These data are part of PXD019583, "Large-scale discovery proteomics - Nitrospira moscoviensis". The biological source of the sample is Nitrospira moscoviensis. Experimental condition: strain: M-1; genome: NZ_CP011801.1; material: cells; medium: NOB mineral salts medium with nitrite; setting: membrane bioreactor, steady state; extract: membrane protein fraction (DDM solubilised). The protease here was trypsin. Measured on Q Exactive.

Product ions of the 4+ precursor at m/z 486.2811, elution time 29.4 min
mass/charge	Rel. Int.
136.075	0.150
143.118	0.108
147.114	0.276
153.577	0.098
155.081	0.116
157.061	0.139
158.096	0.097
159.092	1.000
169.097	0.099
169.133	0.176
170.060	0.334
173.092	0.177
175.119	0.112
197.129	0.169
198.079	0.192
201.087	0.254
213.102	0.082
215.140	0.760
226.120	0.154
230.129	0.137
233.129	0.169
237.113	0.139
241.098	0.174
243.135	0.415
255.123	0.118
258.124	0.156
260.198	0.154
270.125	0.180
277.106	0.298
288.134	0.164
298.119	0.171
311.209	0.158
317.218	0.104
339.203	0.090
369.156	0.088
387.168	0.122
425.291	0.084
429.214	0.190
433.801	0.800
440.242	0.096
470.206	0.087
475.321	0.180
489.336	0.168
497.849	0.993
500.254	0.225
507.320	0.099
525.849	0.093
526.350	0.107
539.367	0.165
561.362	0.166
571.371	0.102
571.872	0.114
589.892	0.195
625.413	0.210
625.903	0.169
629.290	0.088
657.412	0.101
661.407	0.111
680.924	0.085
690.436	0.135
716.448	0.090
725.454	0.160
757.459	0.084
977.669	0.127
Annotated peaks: 147.11 y1 +K; 497.85 y8 2+; 571.37 y9 2+ +M(ox); 657.41 y11 2+ +AT; 757.46 y13 2+ +AE; 243.14 b2 +IE; 429.21 b3 +W; 500.25 b4 +A; 629.29 b5 +E; 977.67 y8-NH3; 489.34 y8-NH3 2+; 539.37 y9-CH4SO 2+; 625.41 y11-CH4SO 2+; 725.45 y13-CH4SO 2+; 215.14 a2; 369.16 int EWA-H2O; 387.17 int EWA; 159.09 imm W; 571.87 y9 2+ isotope
Peptide candidates:
1. IEWAEATM(ox)PVLRLIRK | 90%
Formula: C88H148N24O23S; Calculated monoisotopic mass: 1941.0870 Da; Precursor error: +4.3 ppm; Bonds covered: 7 of 15; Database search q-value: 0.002; Protein: Adenosylhomocysteinase (ahcY, A0A0K2G8F8); Organism: Nitrospira moscoviensis; Residues whose order the peaks leave open: I1-E2, A6-T7, P9-R15